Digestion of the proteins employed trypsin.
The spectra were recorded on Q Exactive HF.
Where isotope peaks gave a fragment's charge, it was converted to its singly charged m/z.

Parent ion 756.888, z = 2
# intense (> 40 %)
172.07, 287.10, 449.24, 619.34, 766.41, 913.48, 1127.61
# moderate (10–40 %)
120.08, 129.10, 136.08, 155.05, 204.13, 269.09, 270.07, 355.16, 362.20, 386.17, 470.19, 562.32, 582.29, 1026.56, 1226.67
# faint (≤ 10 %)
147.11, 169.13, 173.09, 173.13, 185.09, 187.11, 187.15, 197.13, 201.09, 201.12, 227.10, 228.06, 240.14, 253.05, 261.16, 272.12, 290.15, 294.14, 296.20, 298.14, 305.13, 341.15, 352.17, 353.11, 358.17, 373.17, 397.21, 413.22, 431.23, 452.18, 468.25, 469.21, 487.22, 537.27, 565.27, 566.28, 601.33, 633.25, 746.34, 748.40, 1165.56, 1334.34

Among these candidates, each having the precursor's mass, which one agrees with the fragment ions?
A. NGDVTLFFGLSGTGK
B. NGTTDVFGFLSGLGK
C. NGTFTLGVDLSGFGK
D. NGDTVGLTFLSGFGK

NGDVTLFFGLSGTGK, option A.

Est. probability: 99%
What each peak is:
- 287.10: b3
- 913.48: y9
- 172.07: b2
- 1127.61: y11
- 766.41: y8
- 619.34: y7
- 449.24: y5
- 1026.56: y10
- 362.20: y4
- 270.07: b3-NH3
- 129.10: y1-H2O
- 155.05: b2-NH3
- 204.13: y2
- 562.32: y6
- 1226.67: y12
- 269.09: b3-H2O
- 470.19: b5-NH3
- 386.17: b4
- 120.08: imm F
- 582.29: b6-H2O
- 469.21: b5-H2O
- 201.12: internal VT
- 431.23: y5-H2O
- 147.11: y1
- 173.13: internal VT-CO
- 358.17: a4
- 352.17: internal FFG
- 187.11: y2-NH3
- 487.22: b5
- 601.33: y7-H2O
- 261.16: internal LF
- 272.12: internal GDV
- 373.17: internal GDVT
- 748.40: y8-H2O